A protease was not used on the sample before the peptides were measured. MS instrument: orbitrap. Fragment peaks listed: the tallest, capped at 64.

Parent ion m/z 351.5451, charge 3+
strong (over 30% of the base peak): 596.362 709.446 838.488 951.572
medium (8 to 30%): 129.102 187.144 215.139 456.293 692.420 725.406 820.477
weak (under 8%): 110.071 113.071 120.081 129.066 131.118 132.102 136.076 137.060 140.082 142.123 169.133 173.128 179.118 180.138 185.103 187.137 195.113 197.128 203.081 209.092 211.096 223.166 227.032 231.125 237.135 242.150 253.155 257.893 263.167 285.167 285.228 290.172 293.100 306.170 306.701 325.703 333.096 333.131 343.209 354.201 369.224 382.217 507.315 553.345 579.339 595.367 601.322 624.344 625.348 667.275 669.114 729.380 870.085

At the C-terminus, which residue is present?
Leucine or isoleucine, symbol L/I.

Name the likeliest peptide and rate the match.
TLEPRPRAL, probability 99%

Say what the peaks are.
132.102 [y1], 456.293 [y4], 306.701 [y5^2+], 709.446 [y6], 838.488 [y7], 951.572 [y8], 215.139 [b2], 595.367 [y5-NH3], 692.420 [y6-NH3], 820.477 [y7-H2O], 197.128 [b2-H2O], 187.144 [a2], 507.315 [int. PRPR]

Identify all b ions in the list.
b2.